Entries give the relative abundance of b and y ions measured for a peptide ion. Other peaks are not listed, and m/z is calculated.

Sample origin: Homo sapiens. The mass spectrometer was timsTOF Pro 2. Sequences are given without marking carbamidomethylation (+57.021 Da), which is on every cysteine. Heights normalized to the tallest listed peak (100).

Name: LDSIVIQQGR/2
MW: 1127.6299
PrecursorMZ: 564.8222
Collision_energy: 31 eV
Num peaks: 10
316.150 16 b(3)
360.199 69 y(3)
429.234 75 b(4)
488.258 59 y(4)
528.303 16 b(5)
601.342 100 y(5)
700.410 32 y(6)
813.494 18 y(7)
900.526 62 y(8)
1015.553 16 y(9)

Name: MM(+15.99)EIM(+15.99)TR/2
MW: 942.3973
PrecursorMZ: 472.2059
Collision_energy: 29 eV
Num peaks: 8
276.167 88 y(2)
279.083 46 b(2)
408.126 19 b(3)
423.202 57 y(3)
521.210 20 b(4)
536.286 100 y(4)
665.329 92 y(5)
812.364 61 y(6)

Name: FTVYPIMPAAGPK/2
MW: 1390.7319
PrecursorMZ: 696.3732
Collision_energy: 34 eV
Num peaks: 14
249.123 23 b(2)
301.187 23 y(3)
348.192 34 b(3)
372.224 5 y(4)
443.261 23 y(5)
511.255 22 b(4)
540.314 37 y(6)
608.308 24 b(5)
671.354 38 y(7)
721.392 18 b(6)
784.439 30 y(8)
881.491 100 y(9)
1044.555 15 y(10)
1143.623 22 y(11)

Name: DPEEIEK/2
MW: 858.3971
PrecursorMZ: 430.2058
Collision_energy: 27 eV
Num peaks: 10
213.087 7 b(2)
276.155 36 y(2)
342.130 12 b(3)
389.239 33 y(3)
471.172 20 b(4)
518.282 37 y(4)
584.256 8 b(5)
647.325 100 y(5)
713.299 6 b(6)
744.377 21 y(6)

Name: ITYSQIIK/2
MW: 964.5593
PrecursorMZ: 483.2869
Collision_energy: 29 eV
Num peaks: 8
260.197 23 y(2)
373.281 19 y(3)
501.340 41 y(4)
588.372 61 y(5)
593.293 53 b(5)
706.377 26 b(6)
751.435 100 y(6)
852.483 92 y(7)

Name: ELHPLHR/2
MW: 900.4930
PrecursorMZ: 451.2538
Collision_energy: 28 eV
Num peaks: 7
312.178 10 y(2)
380.193 25 b(3)
425.262 2 y(3)
477.246 4 b(4)
522.315 100 y(4)
590.330 8 b(5)
659.374 12 y(5)

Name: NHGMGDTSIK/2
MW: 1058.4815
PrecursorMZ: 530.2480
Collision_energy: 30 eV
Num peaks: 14
252.109 36 b(2)
260.197 81 y(2)
309.131 55 b(3)
347.229 54 y(3)
440.171 9 b(4)
448.277 63 y(4)
497.193 20 b(5)
563.304 22 y(5)
612.219 21 b(6)
620.325 54 y(6)
713.267 54 b(7)
751.365 10 y(7)
800.299 89 b(8)
808.387 100 y(8)